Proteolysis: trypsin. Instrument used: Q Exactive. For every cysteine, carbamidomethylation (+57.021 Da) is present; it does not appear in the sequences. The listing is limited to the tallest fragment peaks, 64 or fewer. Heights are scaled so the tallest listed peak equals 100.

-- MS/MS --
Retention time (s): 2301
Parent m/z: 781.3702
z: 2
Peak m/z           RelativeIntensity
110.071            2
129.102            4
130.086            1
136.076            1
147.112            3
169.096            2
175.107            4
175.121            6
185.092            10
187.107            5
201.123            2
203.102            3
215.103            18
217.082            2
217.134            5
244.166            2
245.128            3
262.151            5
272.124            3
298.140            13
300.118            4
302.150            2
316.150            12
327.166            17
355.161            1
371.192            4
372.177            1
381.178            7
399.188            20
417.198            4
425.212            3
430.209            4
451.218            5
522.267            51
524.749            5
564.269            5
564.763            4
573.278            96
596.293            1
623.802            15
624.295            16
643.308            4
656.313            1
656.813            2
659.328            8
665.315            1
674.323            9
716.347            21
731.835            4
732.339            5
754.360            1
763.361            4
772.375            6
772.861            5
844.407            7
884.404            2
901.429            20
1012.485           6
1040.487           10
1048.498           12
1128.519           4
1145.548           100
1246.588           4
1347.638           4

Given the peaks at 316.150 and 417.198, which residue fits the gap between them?
Difference 101.048, in line with threonine (T) (residue mass 101.048).

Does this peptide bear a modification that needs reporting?
No, nothing to report.

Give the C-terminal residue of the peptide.
Arginine, R.

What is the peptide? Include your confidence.
VDTTPFGQGHPYSR (99%)

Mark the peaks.
110.071 imm H
136.076 imm Y
175.107 int. TT-28
175.121 y1
185.092 int. TT-18
187.107 a2
203.102 int. TT
215.103 b2
217.082 int. DT
245.128 y2-17
262.151 y2
298.140 b3-18
302.150 int. PFG
316.150 b3
399.188 b4-18
417.198 b4
425.212 y3
430.209 int. PFGQ
451.218 y8(2+)
522.267 y4
524.749 y9(2+)
564.269 y10-18(2+)
564.763 y10-17(2+)
573.278 y10(2+)
623.802 y11(2+)
643.308 b6-18
659.328 y5
665.315 y12-18(2+)
674.323 y12(2+)
716.347 y6
731.835 y13(2+)
732.339 y13(2+) isotope
772.375 p-18(2+)
772.861 p-17(2+)
844.407 y7
884.404 y8-17
901.429 y8
1012.485 a10
1040.487 b10
1048.498 y9
1128.519 y10-17
1145.548 y10
1246.588 y11
1347.638 y12